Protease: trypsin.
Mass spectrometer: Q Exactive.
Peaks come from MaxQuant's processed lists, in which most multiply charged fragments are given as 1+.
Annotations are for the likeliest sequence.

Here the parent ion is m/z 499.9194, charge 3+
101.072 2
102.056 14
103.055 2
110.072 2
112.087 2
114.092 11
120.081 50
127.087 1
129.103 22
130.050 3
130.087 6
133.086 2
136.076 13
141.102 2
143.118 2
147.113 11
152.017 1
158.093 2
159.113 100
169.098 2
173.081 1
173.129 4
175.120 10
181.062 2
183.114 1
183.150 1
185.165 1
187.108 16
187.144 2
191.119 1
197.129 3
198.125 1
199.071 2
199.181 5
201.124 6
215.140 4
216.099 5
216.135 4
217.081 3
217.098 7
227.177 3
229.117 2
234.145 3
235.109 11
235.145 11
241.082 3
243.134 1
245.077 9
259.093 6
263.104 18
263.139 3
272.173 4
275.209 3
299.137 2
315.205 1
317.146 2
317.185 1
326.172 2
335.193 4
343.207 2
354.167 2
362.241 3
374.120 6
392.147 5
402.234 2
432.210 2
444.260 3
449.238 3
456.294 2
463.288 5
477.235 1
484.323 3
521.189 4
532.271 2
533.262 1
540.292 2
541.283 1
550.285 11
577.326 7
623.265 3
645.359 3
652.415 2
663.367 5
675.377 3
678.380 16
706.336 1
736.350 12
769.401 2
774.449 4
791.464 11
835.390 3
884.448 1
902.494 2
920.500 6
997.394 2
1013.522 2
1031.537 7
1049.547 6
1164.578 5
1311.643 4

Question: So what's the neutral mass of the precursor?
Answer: (m/z − 1.00728) × 3 = 1496.736 Da.

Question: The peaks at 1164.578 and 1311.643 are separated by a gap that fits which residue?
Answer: Observed difference: 147.065. Matching residue: phenylalanine (F). Residue mass: 147.068.

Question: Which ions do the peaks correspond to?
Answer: [(147.11, "y1 +K"), (275.21, "y2 +K"), (362.24, "y3 +S"), (463.29, "y4 +T"), (577.33, "y5 +N"), (678.38, "y6 +T"), (791.46, "y7 +L"), (920.50, "y8 +E"), (1049.55, "y9 +E"), (1164.58, "y10 +D"), (1311.64, "y11 +F"), (187.11, "b2 +SV"), (129.10, "y1-H2O"), (130.09, "y1-NH3"), (902.49, "y8-H2O"), (1031.54, "y9-H2O"), (169.10, "b2-H2O"), (159.11, "a2"), (187.14, "int(LT-CO)"), (197.13, "int(LT-H2O)"), (198.13, "int(SK-H2O)"), (215.14, "int(LT)"), (216.10, "int(TN)"), (216.14, "int(SK)"), (217.08, "int(DE-CO)"), (235.11, "int(FD-CO)"), (241.08, "int(EE-H2O)"), (243.13, "int(EL)"), (245.08, "int(DE)"), (259.09, "int(EE)"), (263.10, "int(FD)"), (299.14, "int(TNT-H2O)"), (317.15, "int(TNT)"), (317.19, "int(TSK)"), (374.12, "int(DEE)"), (392.15, "int(FDE)"), (521.19, "int(FDEE)"), (102.06, "immonium E"), (120.08, "immonium F")]

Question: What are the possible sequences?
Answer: SVFDEELTNTSKK (prob. 0.98)

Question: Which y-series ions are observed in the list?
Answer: y1, y2, y3, y4, y5, y6, y7, y8, y9, y10 and y11.

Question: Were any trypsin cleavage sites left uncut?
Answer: 1, namely after K12.

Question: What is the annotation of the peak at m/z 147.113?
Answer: m/z 147.113 is identified as y1, representing the last residue (K), charge 1+.

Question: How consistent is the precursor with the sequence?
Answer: theoretical_mz=499.9192; error=+0.3 ppm.